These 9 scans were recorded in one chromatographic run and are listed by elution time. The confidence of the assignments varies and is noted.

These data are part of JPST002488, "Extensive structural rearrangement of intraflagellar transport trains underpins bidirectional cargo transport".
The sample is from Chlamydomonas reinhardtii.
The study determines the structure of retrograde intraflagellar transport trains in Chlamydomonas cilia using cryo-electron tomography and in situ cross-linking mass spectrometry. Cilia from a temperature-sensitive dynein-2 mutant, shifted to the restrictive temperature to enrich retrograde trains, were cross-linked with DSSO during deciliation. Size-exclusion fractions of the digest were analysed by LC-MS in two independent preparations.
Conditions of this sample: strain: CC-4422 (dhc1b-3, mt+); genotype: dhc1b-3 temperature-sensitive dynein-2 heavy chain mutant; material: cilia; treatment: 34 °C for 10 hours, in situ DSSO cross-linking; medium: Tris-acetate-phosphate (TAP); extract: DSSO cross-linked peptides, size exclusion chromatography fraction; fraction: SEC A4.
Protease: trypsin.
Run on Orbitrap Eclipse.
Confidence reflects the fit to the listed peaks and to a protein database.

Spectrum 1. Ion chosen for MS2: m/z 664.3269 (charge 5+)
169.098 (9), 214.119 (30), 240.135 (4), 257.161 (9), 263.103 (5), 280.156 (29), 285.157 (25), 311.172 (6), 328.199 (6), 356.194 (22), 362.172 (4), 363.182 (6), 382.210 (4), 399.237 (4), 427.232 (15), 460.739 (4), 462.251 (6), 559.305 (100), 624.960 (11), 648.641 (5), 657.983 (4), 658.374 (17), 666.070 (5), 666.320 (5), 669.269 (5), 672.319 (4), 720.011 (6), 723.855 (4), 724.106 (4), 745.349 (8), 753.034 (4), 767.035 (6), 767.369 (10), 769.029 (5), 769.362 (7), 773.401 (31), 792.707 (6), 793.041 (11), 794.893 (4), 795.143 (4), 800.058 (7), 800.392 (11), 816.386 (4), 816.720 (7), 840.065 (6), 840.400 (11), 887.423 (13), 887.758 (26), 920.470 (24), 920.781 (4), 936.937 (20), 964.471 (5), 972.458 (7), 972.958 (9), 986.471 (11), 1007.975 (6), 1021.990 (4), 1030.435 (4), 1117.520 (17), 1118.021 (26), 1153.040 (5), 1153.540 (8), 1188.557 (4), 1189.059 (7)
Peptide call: AAAAAAPTAAAHGAGHPVHPPGAC[Carbamidomethyl]ADVFDVPVGMR [strong, 90%]
Precursor mass error: -0.0 ppm | Protein match: adenylate kinase (CHLRE_06g249900v5, A8HYW3) | Precursor neutral mass: 3316.598 Da | Order not fixed by the main ion series: P7-D26, G33-R35
Fragment annotation: y5 at 559.305; y7 at 773.401; b3 at 214.119; y5(2+) at 280.156; b29(3+) iso1 at 887.758; b4 at 285.157; y8 at 920.470; b5 at 356.194; y6 at 658.374; b6 at 427.232; b29(3+) at 887.423; b27(3+) iso1 at 800.392; b26(3+) iso1 at 767.369; internal AP at 169.098; a4 at 257.161; b27(3+) at 800.058; internal AAAP at 311.172; b26(3+) at 767.035; y3 at 363.182; y4 at 462.251; a5 at 328.199; internal FD at 263.103; y29(3+) at 964.471; internal AAP at 240.135; y8(2+) at 460.739; internal DVF at 362.172; a6 at 399.237

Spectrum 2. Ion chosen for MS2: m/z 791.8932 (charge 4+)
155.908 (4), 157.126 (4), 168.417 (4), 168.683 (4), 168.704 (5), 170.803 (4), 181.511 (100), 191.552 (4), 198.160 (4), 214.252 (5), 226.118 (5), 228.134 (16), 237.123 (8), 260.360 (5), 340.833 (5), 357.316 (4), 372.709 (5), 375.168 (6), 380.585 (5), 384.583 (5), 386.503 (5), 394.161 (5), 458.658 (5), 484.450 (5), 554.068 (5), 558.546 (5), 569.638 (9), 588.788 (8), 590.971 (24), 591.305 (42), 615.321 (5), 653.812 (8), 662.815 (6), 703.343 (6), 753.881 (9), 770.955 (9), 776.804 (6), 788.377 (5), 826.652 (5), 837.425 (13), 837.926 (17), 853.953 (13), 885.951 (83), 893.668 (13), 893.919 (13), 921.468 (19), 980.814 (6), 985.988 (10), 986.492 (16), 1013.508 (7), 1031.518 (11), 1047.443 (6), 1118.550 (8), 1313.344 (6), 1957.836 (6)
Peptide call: VQFGGVDVQTYEAPPAPM[Oxidation]EEHSHLLLQR [strong, 90%]
Precursor mass error: +1.3 ppm | Protein match: PPM-type phosphatase domain-containing protein (CHLRE_01g041450v5, A0A2K3E7E2) | Precursor neutral mass: 3163.544 Da | Order not fixed by the main ion series: V1-Q2, F3-D7, V8-T10, P15-R28
Fragment annotation: y15(2+) at 885.951; y15(3+) iso1 at 591.305; y15(3+) at 590.971; y16(2+) at 921.468; y14(2+) iso1 at 837.926; b2 at 228.134; y17(2+) iso1 at 986.492; y15-CH4SO(2+) at 853.953; y14(2+) at 837.425; b10 at 1031.518; y17(2+) at 985.988; b10-H2O at 1013.508; b7 at 703.343; internal TYE at 394.161

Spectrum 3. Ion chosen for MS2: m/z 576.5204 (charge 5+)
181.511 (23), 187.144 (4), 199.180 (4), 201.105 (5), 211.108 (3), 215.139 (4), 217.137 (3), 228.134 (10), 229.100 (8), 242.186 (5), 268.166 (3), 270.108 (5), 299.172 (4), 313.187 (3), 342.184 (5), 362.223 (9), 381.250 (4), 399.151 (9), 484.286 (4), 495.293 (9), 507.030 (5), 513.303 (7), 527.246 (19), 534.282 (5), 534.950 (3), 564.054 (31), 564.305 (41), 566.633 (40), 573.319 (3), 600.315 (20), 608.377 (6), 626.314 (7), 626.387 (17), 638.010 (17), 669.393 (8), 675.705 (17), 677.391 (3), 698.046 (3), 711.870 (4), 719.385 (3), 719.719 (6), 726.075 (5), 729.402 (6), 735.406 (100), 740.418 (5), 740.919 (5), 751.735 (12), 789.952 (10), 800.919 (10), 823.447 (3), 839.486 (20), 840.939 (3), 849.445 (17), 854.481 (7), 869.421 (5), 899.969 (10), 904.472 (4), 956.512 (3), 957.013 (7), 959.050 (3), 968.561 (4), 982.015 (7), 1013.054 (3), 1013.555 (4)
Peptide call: VQALTLPMILTPPHRDLIAQAHNGSGK [strong, 90%]
Precursor mass error: +0.3 ppm | Protein match: RNA helicase (CHLRE_06g306850v5, A0A2K3DRJ8) | Precursor neutral mass: 2877.566 Da | Order not fixed by the main ion series: V1-Q2, L4-T5, P13-I18, A19-K27
Fragment annotation: y16(3+) at 566.633; y17(3+) at 600.315; y19(3+) at 675.705; b6 at 626.387; y18(3+) at 638.010; y16(2+) at 849.445; y21(3+) at 751.735; y15(2+) at 800.919; b2 at 228.134; y17(2+) at 899.969; b5-H2O at 495.293; b5 at 513.303; y18(2+) iso1 at 957.013; b8 at 854.481; y20(3+) iso1 at 719.719; b6-H2O at 608.377; internal LPM at 342.184; y15(3+) at 534.282; y9 at 869.421; y19(2+) iso1 at 1013.555; b3 at 299.172; y16-NH3(2+) at 840.939; y18(2+) at 956.512; y20(3+) at 719.385; y19(2+) at 1013.054; b2-NH3 at 211.108; internal QAL at 313.187

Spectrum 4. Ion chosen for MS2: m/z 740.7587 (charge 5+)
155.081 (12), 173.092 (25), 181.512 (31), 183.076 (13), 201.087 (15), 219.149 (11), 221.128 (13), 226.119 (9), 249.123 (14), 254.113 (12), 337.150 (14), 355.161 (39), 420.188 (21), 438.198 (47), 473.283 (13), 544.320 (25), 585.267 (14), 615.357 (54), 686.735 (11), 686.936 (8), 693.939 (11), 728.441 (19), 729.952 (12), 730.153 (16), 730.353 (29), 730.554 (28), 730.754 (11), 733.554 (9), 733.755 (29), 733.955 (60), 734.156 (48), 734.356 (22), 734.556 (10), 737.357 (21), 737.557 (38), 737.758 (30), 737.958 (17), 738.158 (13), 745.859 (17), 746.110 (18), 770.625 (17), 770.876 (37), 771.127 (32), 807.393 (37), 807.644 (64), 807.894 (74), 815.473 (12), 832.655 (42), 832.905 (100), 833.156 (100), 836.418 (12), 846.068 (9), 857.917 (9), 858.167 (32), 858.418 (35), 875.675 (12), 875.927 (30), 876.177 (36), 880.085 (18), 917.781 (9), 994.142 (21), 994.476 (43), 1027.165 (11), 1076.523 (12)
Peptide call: EAATTFVTELTSGKEFMADHKEGQM[Oxidation]ESLAANIAR [moderate, 75%]; EAATTFVTELTSGKEFM[Oxidation]ADHKEGQMESLAANIAR [very weak, 15%]
The fragments leave the site open.
Protein match: AAA+ ATPase domain-containing protein (CHLRE_16g685450v5, A0A2K3CUR8) | Precursor neutral mass: 3698.757 Da
Fragment annotation for the first candidate: y6 at 615.357; y18(2+) at 994.476; b4-H2O at 355.161; precursor-NH3(5+) iso1 at 737.557; precursor-NH3(5+) iso2 at 737.758; y5 at 544.320; a2 at 173.092; precursor-NH3(5+) at 737.357; y27(3+) at 994.142; y7 at 728.441; precursor-NH3(5+) iso3 at 737.958; b2 at 201.087; y4 at 473.283; b2-H2O at 183.076; y8 at 815.473; b3-H2O at 254.113; y28(3+) at 1027.165; y23(3+) at 846.068

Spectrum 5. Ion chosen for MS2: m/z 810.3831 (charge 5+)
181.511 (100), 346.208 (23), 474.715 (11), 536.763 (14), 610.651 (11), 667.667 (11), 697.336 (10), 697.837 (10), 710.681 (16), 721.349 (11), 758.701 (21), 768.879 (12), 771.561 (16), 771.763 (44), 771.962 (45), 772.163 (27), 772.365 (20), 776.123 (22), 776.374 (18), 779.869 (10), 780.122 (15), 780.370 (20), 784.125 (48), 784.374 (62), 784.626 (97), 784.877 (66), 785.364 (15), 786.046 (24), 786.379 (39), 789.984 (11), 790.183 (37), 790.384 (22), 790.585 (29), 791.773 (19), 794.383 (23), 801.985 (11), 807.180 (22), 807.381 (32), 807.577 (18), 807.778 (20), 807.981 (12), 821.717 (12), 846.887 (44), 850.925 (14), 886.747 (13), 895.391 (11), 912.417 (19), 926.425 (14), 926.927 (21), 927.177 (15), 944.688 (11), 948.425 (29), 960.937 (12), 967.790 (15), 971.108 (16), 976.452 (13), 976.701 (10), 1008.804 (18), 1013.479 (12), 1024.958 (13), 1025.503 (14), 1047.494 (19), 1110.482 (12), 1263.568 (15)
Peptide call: PPHC[Carbamidomethyl]VIEDVTDKWDPEEGDKLFGNMLIQHEGDAQK [strong, 90%]
Precursor mass error: +0.3 ppm | Protein match: CS domain-containing protein (CHLRE_17g711650v5, A0A2K3CPM2) | Precursor neutral mass: 4046.879 Da | Order not fixed by the main ion series: H3-D8, T10-D11, K12-D14, P15-E16, G18-D19, F22-L26, Q28-D32, A33-K35
Fragment annotation: y33(5+) iso2 at 771.962; b14(2+) at 846.887; y33(5+) iso1 at 771.763; y21(3+) iso1 at 786.379; b8 at 948.425; y33(5+) iso3 at 772.163; y21(3+) at 786.046; y14(2+) at 794.383; y3 at 346.208; b13-H2O(2+) at 780.370; b9 at 1047.494; y8 at 912.417; y19(3+) at 710.681; y33(5+) at 771.561; b11 at 1263.568; y15(2+) at 850.925; y9 at 1025.503; b19(2+) at 1110.482; b8(2+) at 474.715; y18(3+) at 667.667; y8-NH3 at 895.391

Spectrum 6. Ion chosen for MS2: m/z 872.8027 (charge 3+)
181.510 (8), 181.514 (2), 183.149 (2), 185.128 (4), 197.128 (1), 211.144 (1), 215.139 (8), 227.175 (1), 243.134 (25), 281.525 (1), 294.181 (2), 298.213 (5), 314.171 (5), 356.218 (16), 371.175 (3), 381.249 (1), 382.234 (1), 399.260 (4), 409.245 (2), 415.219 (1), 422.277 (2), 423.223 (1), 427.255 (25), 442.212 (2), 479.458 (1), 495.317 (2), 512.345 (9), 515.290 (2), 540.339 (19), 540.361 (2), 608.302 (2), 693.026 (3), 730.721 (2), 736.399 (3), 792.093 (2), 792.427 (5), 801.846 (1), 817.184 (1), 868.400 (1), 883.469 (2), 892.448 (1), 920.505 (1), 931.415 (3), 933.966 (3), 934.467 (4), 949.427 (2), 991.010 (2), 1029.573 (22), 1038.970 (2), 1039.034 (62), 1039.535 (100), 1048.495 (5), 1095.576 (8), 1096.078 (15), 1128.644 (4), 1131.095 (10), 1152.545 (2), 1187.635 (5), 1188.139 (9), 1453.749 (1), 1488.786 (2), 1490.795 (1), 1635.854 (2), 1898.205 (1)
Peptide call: LEIALPLC[Carbamidomethyl]AFC[Carbamidomethyl]TVVPPVKNAEFK [very strong, 99%]
Precursor mass error: +0.3 ppm | Protein match: Bardet-Biedl syndrome 9 (CHLRE_04g219700v5, A0A2K3DU50) | Precursor neutral mass: 2615.386 Da | Order not fixed by the main ion series: L1-E2, P6-L7, C8-A9, F10-V13, P15-V17, N19-A20, F22-K23
Fragment annotation: y18(2+) iso1 at 1039.535; y18(2+) at 1039.034; b2 at 243.134; b4 at 427.255; y9 at 1029.573; b5 at 540.339; b3 at 356.218; y19(2+) iso1 at 1096.078; y20(2+) at 1131.095; y21(2+) iso1 at 1188.139; a5 at 512.345; a2 at 215.139; y19(2+) at 1095.576; internal IAL at 298.213; internal EIA at 314.171; y21(2+) at 1187.635; y21(3+) iso1 at 792.427; y16(2+) iso1 at 934.467; y10 at 1128.644; a4 at 399.260; internal IA at 185.128; y6 at 736.399; y16(2+) at 933.966; internal PLC[Carbamidomethyl] at 371.175; y2 at 294.181; y9(2+) at 515.290; internal PLC[Carbamidomethyl]A at 442.212; b4-H2O at 409.245; y21(3+) at 792.093; internal LP-CO at 183.149; y5 at 608.302; internal PPVK at 422.277; y14 at 1635.854; y3 at 423.223; internal VP at 197.128; internal LP at 211.144

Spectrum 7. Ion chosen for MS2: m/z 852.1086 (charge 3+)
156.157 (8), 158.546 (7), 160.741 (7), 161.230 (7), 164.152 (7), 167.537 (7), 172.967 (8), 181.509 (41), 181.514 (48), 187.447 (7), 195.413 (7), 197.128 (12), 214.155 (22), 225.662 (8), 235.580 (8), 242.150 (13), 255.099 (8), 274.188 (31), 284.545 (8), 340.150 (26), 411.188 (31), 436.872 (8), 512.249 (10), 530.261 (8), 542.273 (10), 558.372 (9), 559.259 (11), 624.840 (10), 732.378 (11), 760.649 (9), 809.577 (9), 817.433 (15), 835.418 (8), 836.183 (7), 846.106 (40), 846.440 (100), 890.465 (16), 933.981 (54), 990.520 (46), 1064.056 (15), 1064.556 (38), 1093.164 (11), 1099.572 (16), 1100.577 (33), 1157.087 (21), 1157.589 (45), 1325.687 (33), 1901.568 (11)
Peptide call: QLDAFLSFGLHPQPLMQELDVR [strong, 90%]
Precursor mass error: -0.4 ppm | Protein match: Cyclic nucleotide-binding domain-containing protein (CHLRE_10g450100v5, A0A2K3DB39) | Precursor neutral mass: 2553.304 Da | Order not fixed by the main ion series: Q1-L2, F8-H11, P12-Q13, P14-D20, V21-R22
Fragment annotation: precursor-NH3(3+) at 846.440; y16(2+) at 933.981; y17(2+) at 990.520; y20(2+) iso1 at 1157.589; precursor-H2O(3+) at 846.106; y9 at 1100.577; y11 at 1325.687; b4-NH3 at 411.188; y2 at 274.188; b3-NH3 at 340.150; a2 at 214.155; y20(2+) at 1157.087; y19(2+) at 1099.572; y15(2+) at 890.465; y18(2+) at 1064.056; b2 at 242.150; y9-NH3(2+) at 542.273

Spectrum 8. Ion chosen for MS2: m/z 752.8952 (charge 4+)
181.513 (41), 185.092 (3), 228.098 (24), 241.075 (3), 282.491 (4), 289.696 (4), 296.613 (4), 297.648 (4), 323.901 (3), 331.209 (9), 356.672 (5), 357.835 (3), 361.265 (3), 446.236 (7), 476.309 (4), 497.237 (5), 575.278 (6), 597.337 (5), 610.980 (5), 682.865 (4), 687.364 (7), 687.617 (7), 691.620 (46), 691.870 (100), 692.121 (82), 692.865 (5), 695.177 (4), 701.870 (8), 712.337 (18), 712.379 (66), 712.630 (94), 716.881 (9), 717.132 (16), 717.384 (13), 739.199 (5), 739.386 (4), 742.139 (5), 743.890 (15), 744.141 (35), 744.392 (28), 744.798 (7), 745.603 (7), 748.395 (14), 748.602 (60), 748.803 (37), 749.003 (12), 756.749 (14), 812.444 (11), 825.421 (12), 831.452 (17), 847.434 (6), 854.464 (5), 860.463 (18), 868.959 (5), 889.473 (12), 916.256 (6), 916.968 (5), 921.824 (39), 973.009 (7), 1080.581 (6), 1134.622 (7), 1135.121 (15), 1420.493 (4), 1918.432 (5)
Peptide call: GSTPSSGPAPLLLHQADWLAALLHEDVGR [very strong, 99%]
Precursor mass error: +0.0 ppm | Protein match: D-ribulose kinase (CHLRE_02g098150v5, A8I252) | Precursor neutral mass: 3007.552 Da | Order not fixed by the main ion series: G1-S2, P8-L13, Q15-W18, A20-L22, V27-R29
Fragment annotation: y26(4+) iso1 at 691.870; y26(4+) iso2 at 692.121; y26(4+) at 691.620; y26(3+) at 921.824; b3-H2O at 228.098; y6 at 712.337; y24(3+) at 860.463; y23(3+) at 831.452; y27(4+) iso1 at 717.132; precursor-H2O(4+) at 748.395; y27(4+) iso2 at 717.384; y25(3+) at 889.473; y7 at 825.421; y22(3+) at 812.444; y27(4+) at 716.881; y3 at 331.209; y4 at 446.236; y15(2+) at 847.434; y10 at 1080.581; y5 at 575.278; y16(3+) at 610.980; internal PSSGPA at 497.237; y6(2+) at 356.672; y11(2+) at 597.337

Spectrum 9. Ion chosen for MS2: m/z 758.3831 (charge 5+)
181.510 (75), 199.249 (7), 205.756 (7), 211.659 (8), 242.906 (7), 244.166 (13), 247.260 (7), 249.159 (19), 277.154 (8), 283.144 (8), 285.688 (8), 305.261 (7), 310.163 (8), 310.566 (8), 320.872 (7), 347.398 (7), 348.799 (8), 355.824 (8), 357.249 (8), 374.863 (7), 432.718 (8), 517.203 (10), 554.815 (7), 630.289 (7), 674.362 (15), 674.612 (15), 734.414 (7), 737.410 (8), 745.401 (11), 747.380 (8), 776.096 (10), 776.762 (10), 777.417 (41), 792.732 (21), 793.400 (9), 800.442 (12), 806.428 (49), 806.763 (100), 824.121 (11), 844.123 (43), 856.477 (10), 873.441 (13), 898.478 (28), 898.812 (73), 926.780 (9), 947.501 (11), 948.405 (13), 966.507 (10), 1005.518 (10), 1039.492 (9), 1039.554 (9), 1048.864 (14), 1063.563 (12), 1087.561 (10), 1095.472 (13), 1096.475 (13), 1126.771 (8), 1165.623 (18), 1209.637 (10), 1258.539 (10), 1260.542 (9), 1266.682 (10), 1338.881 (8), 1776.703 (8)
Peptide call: ASFNNIEDGFYISPAFLDKMTIHIAKNFMDLPK [strong, 90%]
Precursor mass error: +0.0 ppm | Precursor neutral mass: 3786.879 Da | Order not fixed by the main ion series: A1-D8, P14-I24, A25-K26, N27-D30, P32-K33
Fragment annotation: y21(3+) iso1 at 806.763; y23(3+) iso1 at 898.812; y21(3+) at 806.428; y22(3+) at 844.123; y20(3+) at 777.417; y23(3+) at 898.478; y20(2+) at 1165.623; y2 at 244.166; b10 iso1 at 1096.475; b9 at 948.405; b10 at 1095.472; y9 at 1063.563; y24(3+) at 947.501; b5-NH3 at 517.203; y25(3+) at 966.507; b11 at 1258.539; y7(2+) at 432.718; y3 at 357.249; b6-NH3 at 630.289